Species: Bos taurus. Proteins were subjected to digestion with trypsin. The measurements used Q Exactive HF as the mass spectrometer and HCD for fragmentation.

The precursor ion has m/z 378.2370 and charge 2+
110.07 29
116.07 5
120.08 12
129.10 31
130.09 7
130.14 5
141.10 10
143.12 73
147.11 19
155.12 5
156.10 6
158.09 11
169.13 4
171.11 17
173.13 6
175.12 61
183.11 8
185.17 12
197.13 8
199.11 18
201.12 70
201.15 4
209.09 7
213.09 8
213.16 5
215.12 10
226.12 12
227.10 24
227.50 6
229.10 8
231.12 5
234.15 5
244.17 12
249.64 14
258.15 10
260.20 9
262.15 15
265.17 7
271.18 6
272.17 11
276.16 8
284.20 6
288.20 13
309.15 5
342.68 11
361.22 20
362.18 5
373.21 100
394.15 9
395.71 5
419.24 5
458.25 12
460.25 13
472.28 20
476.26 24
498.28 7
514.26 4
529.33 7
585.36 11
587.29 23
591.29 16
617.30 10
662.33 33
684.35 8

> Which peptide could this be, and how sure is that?
GILVPEK
Confidence in the match: very high

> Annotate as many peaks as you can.
y3 373.21, a2 143.12, y1-H2O 129.10, y4 472.28, y1 147.11, b2 171.11, y5 585.36, y2-H2O 258.15, y2 276.16, y1-NH3 130.09, b3 284.20
Probable co-eluting peptide: DLDKADGMIR [z=3] - y1 175.12, y2 288.20, y3 419.24, y4 476.26, y5 591.29, y6 662.33